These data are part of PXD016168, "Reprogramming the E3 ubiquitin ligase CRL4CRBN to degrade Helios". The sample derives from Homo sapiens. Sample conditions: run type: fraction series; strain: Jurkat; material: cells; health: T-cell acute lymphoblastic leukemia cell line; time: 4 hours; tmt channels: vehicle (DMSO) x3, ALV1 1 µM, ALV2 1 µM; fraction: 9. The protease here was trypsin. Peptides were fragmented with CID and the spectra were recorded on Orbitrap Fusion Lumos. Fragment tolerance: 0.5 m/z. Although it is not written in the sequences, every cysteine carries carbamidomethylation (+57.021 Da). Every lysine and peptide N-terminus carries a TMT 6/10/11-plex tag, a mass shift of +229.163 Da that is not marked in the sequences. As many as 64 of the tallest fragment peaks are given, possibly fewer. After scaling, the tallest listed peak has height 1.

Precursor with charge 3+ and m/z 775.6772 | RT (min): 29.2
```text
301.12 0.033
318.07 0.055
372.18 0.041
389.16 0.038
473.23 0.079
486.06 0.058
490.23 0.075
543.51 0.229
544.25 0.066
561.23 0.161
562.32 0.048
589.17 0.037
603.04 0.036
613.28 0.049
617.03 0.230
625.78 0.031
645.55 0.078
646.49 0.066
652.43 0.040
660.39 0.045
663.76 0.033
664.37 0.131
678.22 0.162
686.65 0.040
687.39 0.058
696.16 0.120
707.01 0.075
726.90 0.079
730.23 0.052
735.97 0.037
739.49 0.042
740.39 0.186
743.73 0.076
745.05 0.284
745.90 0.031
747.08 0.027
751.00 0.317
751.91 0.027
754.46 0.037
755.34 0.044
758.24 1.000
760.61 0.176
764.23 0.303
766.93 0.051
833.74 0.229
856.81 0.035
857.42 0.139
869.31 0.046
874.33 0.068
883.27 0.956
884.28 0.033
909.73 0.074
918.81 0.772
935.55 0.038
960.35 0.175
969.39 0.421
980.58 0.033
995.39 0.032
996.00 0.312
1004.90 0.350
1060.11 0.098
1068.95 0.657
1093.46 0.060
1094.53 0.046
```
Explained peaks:
* 318.07 = y3
* 389.16 = y4
* 490.23 = y5
* 561.23 = y6
* 660.39 = y7
* 935.55 = y9
* 1093.46 = y11
* 543.51 = b7 2+
* 617.03 = b8 2+
* 696.16 = b10 2+
* 833.74 = b12 2+
* 883.27 = b13 2+
* 918.81 = b14 2+
* 969.39 = b15 2+
* 1004.90 = b16 2+
* 1068.95 = b17 2+
* 301.12 = y3-NH3
* 372.18 = y4-NH3
* 473.23 = y5-NH3
* 544.25 = y6-NH3
* 760.61 = b11-H2O 2+
* 960.35 = b15-H2O 2+ or b15-NH3 2+
* 562.32 = y6 isotope
* 1094.53 = y11 isotope
Peptide: THEEEDDFGTM(+15.99)QVATAQNG - 99%
Modifications: oxidation on M11; Calculated monoisotopic mass: 2324.0066 Da; Share of listed intensity explained: 54%; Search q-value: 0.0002; Protein: Serine/threonine/tyrosine-interacting protein (STYX, Q8WUJ0); Residues: 205-223; Taxon: Homo sapiens; Order not shown by the fragments: T1-D7, G9-T10, M11-Q12, N18-G19